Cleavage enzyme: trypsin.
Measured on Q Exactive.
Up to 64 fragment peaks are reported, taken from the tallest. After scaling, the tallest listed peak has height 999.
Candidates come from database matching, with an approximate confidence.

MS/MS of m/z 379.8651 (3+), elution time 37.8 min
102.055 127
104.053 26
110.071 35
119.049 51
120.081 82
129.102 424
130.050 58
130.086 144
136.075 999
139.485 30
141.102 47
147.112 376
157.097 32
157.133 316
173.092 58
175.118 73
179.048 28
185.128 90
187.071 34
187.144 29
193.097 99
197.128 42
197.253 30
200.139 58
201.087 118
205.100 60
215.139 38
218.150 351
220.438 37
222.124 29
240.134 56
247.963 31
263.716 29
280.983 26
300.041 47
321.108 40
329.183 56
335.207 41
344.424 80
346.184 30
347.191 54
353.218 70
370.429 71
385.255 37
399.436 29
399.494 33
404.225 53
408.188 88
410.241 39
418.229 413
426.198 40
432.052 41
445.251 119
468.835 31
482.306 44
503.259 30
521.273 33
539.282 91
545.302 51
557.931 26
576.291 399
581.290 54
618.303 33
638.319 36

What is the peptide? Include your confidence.
EKLEGYAEAK 0.99

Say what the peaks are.
102.055 is a1, 129.102 is y1-H2O, 130.086 is y1-NH3, 136.075 is imm. Y, 147.112 is y1, 173.092 is int(AE-CO), 187.071 is int(EG), 200.139 is y2-H2O, 201.087 is int(AE), 218.150 is y2, 240.134 is b2-H2O, 329.183 is y3-H2O, 347.191 is y3, 353.218 is b3-H2O, 418.229 is y4, 539.282 is b5-H2O, 581.290 is y5, 638.319 is y6

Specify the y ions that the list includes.
y1, y2, y3, y4, y5 and y6.